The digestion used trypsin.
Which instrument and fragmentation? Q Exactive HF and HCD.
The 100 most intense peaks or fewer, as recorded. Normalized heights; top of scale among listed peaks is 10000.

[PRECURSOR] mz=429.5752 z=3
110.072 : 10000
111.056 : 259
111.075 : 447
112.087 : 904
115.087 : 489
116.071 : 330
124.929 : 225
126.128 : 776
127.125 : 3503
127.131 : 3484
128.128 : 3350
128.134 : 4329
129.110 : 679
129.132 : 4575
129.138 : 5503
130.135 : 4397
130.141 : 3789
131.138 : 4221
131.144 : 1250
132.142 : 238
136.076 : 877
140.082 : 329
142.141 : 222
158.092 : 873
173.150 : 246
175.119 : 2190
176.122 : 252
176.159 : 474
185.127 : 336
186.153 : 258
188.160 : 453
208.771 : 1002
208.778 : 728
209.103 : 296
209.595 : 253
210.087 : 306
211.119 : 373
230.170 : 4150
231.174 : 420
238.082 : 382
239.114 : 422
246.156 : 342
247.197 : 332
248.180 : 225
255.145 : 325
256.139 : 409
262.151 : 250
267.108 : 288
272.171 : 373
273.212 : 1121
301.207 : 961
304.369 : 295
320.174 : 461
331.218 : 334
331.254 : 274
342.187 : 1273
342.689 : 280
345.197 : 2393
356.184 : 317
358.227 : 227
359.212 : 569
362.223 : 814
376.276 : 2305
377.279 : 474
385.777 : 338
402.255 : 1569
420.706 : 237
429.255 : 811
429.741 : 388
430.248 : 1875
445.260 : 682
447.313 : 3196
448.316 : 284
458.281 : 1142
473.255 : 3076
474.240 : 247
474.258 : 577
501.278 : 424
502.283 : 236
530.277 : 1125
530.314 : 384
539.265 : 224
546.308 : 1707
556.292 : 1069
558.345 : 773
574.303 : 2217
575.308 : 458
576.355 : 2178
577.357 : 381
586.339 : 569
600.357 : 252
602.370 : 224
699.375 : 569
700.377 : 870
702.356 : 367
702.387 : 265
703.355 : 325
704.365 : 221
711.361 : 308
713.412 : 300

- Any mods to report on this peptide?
  Yes. Modification entry: a TMT 6/10/11-plex tag on the N-terminus and a TMT 6/10/11-plex tag on K7.

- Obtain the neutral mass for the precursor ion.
  Mass (neutral) 1285.704 Da, computed as (m/z − 1.00728) × 3.

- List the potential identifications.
  (tmt)-DQTHEAK(tmt) - 0.99

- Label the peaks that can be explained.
  immonium H = 110.072, reporter = 129.138, reporter = 129.132, reporter = 130.135, reporter = 128.134, reporter = 131.138, whole tag = 230.170, reporter = 130.141, reporter = 127.125, reporter = 127.131, reporter = 128.128, y2 = 447.313, b2 = 473.255, b1 = 345.197, y1 = 376.276, b3 = 574.303, y3 = 576.355, a3 = 546.308, reporter = 131.144, b3-H2O = 556.292, reporter = 126.128, y3-H2O = 558.345, a2 = 445.260, b2 M+1 = 474.258, y1 M+1 = 377.279, b3 M+1 = 575.308, immonium H M+1 = 111.075, TH internal = 239.114, whole tag M+1 = 231.174, y3 M+1 = 577.357, TH-CO internal = 211.119, b4++ = 356.184, b4 = 711.361, y4 = 713.412, HE internal = 267.108, y2 M+1 = 448.316, reporter M+1 = 132.142, b5++ = 420.706

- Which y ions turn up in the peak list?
  y1, y2, y3 and y4.

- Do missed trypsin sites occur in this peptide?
  None were missed.

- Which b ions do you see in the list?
  b1, b2, b3, b4 and b5.

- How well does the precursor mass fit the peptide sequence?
  The theoretical value, m/z 429.5750, yields a relative error of +0.4 ppm.